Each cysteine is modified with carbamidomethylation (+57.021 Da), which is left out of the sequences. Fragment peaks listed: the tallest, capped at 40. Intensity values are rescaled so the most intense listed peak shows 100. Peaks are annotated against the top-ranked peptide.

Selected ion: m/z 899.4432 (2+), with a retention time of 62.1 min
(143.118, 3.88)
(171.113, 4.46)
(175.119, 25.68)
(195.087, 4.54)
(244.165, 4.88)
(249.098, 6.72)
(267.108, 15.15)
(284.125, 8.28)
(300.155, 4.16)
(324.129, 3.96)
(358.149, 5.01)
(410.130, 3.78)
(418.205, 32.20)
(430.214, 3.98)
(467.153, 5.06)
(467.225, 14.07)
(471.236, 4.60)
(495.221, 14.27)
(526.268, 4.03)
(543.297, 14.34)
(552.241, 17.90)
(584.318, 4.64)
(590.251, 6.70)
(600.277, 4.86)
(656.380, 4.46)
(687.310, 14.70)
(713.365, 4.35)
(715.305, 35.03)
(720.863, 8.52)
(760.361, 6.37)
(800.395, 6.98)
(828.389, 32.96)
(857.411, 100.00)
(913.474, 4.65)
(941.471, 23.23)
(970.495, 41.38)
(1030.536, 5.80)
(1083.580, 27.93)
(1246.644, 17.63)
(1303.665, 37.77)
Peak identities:
175.119,y1 +R
418.205,y4 +AGD
590.251,y6 +GD
760.361,y8 +GL
857.411,y9 +P
970.495,y10 +L
1083.580,y11 +I
1246.644,y12 +Y
1303.665,y13 +G
720.863,y14(2+) +H
495.221,b4
552.241,b5 +G
715.305,b6 +Y
828.389,b7 +I
941.471,b8 +L
471.236,b8(2+)
467.225,a4
687.310,a6
800.395,a7
913.474,a8
143.118,GL-CO internal
171.113,GL internal
195.087,HG internal
249.098,EH-H2O internal
267.108,EH internal
324.129,EHG internal
358.149,HGY internal
Best candidate: LDEHGYILPGLGDAGDR 99%
Modified residues: none; Chemical formula: C78H120N22O27; Calculated mass: 1796.8693 Da; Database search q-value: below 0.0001; Protein match: Uracil phosphoribosyltransferase (upp, Q1DG16)

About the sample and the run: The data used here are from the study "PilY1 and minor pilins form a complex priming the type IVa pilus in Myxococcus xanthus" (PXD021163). Derived from Myxococcus xanthus DK 1622. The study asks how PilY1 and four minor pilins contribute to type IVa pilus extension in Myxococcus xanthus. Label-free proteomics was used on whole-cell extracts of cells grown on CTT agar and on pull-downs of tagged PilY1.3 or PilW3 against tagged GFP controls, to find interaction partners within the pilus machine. Experimental condition: strain: DK1622 derivative. The digestion used trypsin. Analysis was carried out on Q Exactive.